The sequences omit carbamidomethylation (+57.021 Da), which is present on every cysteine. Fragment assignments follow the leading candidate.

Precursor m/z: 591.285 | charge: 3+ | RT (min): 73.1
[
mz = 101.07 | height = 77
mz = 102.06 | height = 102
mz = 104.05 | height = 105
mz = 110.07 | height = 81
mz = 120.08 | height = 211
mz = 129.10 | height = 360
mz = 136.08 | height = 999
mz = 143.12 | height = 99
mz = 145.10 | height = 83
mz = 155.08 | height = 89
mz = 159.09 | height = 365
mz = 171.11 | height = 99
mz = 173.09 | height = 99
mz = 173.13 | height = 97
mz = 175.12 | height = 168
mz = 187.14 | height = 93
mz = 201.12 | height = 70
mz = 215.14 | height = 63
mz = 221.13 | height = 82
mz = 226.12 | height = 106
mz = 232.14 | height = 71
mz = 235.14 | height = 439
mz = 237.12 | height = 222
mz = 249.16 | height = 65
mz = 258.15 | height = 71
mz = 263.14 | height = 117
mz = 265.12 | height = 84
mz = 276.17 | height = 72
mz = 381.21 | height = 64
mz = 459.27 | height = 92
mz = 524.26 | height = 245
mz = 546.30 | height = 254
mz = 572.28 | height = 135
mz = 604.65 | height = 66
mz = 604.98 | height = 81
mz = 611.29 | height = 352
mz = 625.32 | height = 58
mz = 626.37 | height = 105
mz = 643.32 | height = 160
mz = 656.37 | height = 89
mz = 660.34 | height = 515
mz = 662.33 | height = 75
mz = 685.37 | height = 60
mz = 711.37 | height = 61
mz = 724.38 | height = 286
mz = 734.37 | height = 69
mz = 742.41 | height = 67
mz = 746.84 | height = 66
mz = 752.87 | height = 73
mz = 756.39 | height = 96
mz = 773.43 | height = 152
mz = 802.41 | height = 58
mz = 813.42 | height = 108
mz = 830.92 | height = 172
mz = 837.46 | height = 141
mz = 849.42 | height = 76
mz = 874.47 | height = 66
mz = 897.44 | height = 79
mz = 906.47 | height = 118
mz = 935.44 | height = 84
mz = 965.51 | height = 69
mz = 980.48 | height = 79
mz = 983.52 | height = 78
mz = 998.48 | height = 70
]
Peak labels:
175.12	y1
524.26	y4
611.29	y5
724.38	y6
837.46	y7
965.51	y8
263.14	b2
746.84	y13-NH3++
235.14	a2
101.07	imm Q
110.07	imm H
136.08	imm Y
159.09	imm W
Possible peptides:
1. VYWDN[+0.9840]GAQIISPHDR 95%
Matched intensity: 38% | Cleavages seen: 7 of 14 | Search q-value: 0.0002 | Precursor neutral mass: 1770.833 Da

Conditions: The biological source of the sample is Mus musculus. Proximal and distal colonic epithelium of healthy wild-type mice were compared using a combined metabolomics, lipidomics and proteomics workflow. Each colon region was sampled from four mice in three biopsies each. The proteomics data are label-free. Sample details: genotype: wild type; health: healthy. The proteins were cleaved with trypsin. Instrument and fragmentation method: Q Exactive HF-X, HCD.